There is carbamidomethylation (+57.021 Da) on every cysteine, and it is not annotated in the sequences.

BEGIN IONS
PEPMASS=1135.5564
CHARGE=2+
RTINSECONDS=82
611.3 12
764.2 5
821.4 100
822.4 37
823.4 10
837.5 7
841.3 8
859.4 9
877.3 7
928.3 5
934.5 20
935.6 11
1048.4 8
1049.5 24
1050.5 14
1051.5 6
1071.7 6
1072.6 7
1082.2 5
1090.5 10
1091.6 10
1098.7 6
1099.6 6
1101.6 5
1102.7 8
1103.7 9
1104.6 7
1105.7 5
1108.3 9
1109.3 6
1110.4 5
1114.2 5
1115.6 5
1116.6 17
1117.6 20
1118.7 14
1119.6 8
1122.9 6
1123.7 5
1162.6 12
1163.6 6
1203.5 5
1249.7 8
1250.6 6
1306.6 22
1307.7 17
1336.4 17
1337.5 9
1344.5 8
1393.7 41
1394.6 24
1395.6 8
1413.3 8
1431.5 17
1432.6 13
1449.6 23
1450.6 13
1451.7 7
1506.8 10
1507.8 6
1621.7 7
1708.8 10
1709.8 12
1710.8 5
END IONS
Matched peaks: 611.3 (y5), 821.4 (y7 +PL), 934.5 (y8 +L), 1049.5 (y9 +D), 1162.6 (y10 +L), 1249.7 (y11 +S), 1306.6 (y12 +G), 1393.7 (y13 +S), 1506.8 (y14 +I), 1621.7 (y15 +D), 1708.8 (y16 +S), 764.2 (b9), 877.3 (b10 +I), 1108.3 (b13 +SGS), 1449.6 (b16 +LDL), 859.4 (b10-H2O), 1090.5 (b13-H2O), 1203.5 (b14-H2O), 1431.5 (b16-H2O), 822.4 (y7 M+1), 935.6 (y8 M+1), 1050.5 (y9 M+1), 1109.3 (b13 M+1), 1163.6 (y10 M+1), 1250.6 (y11 M+1), 1307.7 (y12 M+1), 1394.6 (y13 M+1), 1432.6 (b16-H2O M+1), 1450.6 (b16 M+1), 1507.8 (y14 M+1), 1709.8 (y16 M+1)
Peptide call: SGGSSSVSDISGSLDLPLSTTFR 99%
Mods: none
Theoretical neutral mass: 2269.1074 Da
Mass error: -4.0 ppm
Explained intensity: 66%
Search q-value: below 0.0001
Order not fixed by the main ion series: S1-V7, P17-L18, S19-R23

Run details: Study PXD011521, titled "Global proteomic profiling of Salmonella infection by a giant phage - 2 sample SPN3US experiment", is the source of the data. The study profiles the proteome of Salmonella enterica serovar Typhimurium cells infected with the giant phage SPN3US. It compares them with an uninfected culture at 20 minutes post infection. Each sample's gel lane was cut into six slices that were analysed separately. Proteolysis was carried out with trypsin. Run on LTQ Orbitrap Velos. Fragment m/z values are accurate only to about 0.5.